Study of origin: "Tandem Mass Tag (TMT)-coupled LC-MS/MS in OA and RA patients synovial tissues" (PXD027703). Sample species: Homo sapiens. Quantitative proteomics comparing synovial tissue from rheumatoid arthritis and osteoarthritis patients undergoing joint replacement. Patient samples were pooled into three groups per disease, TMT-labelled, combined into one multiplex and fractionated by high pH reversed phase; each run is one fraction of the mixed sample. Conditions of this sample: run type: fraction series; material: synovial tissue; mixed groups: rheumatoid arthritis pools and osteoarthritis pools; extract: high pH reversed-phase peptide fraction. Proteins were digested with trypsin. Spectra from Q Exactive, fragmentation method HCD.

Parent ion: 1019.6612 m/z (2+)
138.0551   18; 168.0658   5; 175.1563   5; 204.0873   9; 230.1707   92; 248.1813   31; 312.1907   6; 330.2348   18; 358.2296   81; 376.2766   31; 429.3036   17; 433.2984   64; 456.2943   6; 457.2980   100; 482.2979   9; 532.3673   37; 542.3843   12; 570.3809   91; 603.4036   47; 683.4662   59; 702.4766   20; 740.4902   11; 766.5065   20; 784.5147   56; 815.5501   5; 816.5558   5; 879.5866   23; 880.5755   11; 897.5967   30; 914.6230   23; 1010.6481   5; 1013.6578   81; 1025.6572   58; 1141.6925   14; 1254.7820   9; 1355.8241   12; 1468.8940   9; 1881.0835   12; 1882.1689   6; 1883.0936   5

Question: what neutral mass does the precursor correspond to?
Evaluating 2 × (m/z − 1.00728) gives 2037.308 Da.

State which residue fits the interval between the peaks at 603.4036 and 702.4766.
Between the peaks lies a gap of 99.0730, matching valine (V), for which the residue mass is 99.0684.

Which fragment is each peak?
376.2766 y1
433.2984 y2
532.3673 y3
603.4036 y4
702.4766 y5
815.5501 y6
1013.6578 y8
358.2296 b1
457.2980 b2
570.3809 b3
683.4662 b4
784.5147 b5
897.5967 b6
1025.6572 b7
766.5065 b5-H2O
879.5866 b6-H2O
880.5755 b6-NH3
330.2348 a1
429.3036 a2
542.3843 a3
1010.6481 prec-H2O++
312.1907 int PTL
482.2979 int PTLVA
230.1707 whole tag
816.5558 y6 M+1

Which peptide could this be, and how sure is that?
(+229.16)-QVILTLQPTLVAVGK(+229.16)
Estimated confidence: very strong, 99%